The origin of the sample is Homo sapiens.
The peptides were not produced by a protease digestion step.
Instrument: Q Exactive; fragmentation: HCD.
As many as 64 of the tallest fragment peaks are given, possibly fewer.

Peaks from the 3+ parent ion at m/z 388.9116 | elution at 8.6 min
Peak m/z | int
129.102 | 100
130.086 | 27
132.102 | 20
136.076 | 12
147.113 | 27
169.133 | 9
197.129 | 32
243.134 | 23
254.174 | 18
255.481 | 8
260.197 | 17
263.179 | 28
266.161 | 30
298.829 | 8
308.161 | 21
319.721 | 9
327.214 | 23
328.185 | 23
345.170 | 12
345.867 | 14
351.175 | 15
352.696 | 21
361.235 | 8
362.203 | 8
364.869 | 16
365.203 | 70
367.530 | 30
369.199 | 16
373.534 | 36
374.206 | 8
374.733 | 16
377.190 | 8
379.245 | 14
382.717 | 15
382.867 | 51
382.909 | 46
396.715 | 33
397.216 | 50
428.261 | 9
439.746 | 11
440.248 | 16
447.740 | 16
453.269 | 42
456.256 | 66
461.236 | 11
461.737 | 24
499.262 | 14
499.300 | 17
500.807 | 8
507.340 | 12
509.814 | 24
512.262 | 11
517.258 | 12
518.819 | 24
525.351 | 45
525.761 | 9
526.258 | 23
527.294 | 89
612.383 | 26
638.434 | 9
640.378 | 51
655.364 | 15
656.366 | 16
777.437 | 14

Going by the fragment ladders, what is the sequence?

Neutral precursor mass: 1163.713 Da, from m/z 388.9116 at charge 3+.

The y series goes from the C-terminus, and its starting value is water plus a proton (19.018):
y1 147.113: +128.095 = K
y2 260.197: +113.084 = L/I
y4 525.351: +265.154 = maybe H + K; order not shown
y5 638.434: +113.083 = L/I
Spacing between the final y ion and MH+: 526.29 = a gap, not read here

b fragments, read from the N-terminus, starting with one proton (1.007):
b(n) 327.214: +326.207 = a gap, not read here
b(n) 456.256: +129.042 = E
b(n) 527.294: +71.038 = A
b(n) 640.378: +113.084 = L/I
b(n) 777.437: +137.059 = H
Delta mass, final b ion to full peptide (MH+ minus water): 369.27 = a gap, not read here

Between the cleavages of b 777.437 and y 260.197, by the precursor mass: 128.09 = K

Combined: <326.207>EALHKLK. These steps give only the mass of each gap. Mass does not tell L from I, so L stands for either.

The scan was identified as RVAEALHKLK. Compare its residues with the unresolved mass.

RVA weighs 326.207, for the gap of 326.207.
Calculated mass 1163.714 Da; observed 1163.713 Da.

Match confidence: 99%
Ions assigned: 147.113 y1, 260.197 y2, 525.351 y4, 263.179 y4++, 638.434 y5, 319.721 y5++, 327.214 b3, 456.256 b4, 527.294 b5, 640.378 b6, 777.437 b7, 453.269 b8++, 509.814 b9++, 129.102 y1-H2O, 130.086 y1-NH3, 507.340 y4-H2O, 500.807 b9-H2O++, 428.261 a4, 499.300 a5, 612.383 a6, 382.909 parent-H2O+++, 379.245 int. LHK